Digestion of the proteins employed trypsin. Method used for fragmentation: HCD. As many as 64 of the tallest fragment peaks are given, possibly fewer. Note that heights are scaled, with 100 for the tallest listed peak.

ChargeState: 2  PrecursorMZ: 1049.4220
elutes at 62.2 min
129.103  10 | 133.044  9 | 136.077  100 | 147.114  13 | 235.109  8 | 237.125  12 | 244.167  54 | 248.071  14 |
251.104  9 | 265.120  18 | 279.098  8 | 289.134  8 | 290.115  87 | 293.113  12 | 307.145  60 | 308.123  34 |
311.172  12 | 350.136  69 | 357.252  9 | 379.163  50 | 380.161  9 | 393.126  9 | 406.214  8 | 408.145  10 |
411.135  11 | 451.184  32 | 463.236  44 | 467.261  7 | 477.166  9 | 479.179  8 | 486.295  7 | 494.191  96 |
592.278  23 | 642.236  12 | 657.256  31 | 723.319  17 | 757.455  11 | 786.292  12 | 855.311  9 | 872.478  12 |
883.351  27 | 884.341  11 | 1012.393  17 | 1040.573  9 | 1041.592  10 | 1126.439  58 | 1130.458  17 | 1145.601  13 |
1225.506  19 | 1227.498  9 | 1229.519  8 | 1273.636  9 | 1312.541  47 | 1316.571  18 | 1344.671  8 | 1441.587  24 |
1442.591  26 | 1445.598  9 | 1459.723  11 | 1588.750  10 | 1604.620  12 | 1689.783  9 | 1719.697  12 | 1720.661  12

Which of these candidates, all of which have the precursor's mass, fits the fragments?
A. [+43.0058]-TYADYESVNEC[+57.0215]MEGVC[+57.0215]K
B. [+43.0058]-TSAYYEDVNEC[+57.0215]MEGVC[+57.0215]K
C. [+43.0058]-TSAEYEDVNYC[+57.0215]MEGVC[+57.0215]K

Pick A, [+43.0058]-TYADYESVNEC[+57.0215]MEGVC[+57.0215]K. How many b and y ions does each candidate match? 17 for A, 10 for B and 7 for C.

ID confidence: 99%
Annotated peaks:
y1-H2O 129.103
immonium C(cam) 133.044
immonium Y 136.077
y1 147.114
internal-YA 235.109
internal-DY-CO 251.104
internal-YE-CO 265.120
internal-DY 279.098
y2-H2O 289.134
b2-H2O 290.115
internal-YE 293.113
y2 307.145
b2 308.123
internal-YAD 350.136
b3 379.163
y3 406.214
internal-DYE 408.145
y4 463.236
internal-ADYE 479.179
b4 494.191
y5 592.278
b5 657.256
y6 723.319
b6 786.292
y7 883.351
y8 1012.393
y9 1126.439
y10 1225.506
y11 1312.541
y12 1441.587
y12 iso1 1442.591